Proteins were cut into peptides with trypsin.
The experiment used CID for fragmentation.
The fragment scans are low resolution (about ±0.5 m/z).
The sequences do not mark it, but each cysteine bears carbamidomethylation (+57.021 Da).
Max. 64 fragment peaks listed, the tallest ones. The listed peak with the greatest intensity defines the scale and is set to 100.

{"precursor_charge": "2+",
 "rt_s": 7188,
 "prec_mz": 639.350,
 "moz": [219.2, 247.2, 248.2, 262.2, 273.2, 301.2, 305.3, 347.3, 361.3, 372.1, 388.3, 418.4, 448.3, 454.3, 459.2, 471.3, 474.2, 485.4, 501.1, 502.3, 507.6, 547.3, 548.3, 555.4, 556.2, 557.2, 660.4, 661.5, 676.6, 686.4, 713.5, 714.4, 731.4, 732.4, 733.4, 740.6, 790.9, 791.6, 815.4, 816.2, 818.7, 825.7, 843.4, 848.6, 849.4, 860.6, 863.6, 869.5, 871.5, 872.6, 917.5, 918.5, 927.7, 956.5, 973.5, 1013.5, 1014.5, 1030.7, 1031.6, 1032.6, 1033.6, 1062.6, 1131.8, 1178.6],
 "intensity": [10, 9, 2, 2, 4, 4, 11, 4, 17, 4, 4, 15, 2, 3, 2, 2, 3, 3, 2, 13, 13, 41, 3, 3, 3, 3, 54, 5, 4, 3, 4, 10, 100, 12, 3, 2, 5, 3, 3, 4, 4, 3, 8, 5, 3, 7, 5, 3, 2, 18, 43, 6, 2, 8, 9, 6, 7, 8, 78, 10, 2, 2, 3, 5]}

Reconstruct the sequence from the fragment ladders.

Precursor m/z = 639.350, charge = 2+, neutral mass = 1276.685 Da.

y series, read from the C-terminus, beginning at water plus a proton (19.018):
y2 248.2: +229.2 = a gap that fits D + N, or K/Q + T (order open)
y3 305.3: +57.1 = G
y4 418.4: +113.1 = L/I
y6 660.4: +242.0 = a gap that fits E + L/I, or K/Q + N (order open)
y7 731.4: +71.0 = A
y8 917.5: +186.1 = W
y9 1031.6: +114.1 = N
y10 1178.6: +147.0 = F
From the last y ion to the intact peptide (MH+): 99.1 = V

Reading the b ions from the N-terminus, with a proton (1.007) as the start:
b2 247.2: +246.2 = a gap that fits D + M, or F + V, or M(+15.99) + V (order open)
b3 361.3: +114.1 = N
b ion 973.5: +612.2 = a gap that this step does not resolve
b ion 1030.7: +57.2 = G
b ion 1131.8: +101.1 = T
Spacing between the final b ion and MH+ minus water: 127.9 = K/Q

The steps fix VFNWA{242.0}LGT(K/Q), where a mass stands for residues that they leave open. Read L as L or I.

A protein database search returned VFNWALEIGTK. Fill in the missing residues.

242.0 Da is LE, whose residues add up to 242.127.
Whole peptide: calculated 1276.682 Da, measured 1276.685.

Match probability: 99%
Matched peaks: y2 = 248.2, y3 = 305.3, y4 = 418.4, y6 = 660.4, y7 = 731.4, y8 = 917.5, y8 2+ = 459.2, y9 = 1031.6, y10 = 1178.6, b2 = 247.2, b3 = 361.3, b8 = 973.5, b9 = 1030.7, b10 = 1131.8, y9-NH3 = 1014.5, y9-H2O 2+ = 507.6, b7-NH3 = 843.4, b8-NH3 = 956.5, a2 = 219.2, y5 or b4 = 547.3, b6-NH3 or y7-NH3 = 714.4, y6 M+1 = 661.5, y7 M+1 = 732.4, y8 M+1 = 918.5, y9 M+1 = 1032.6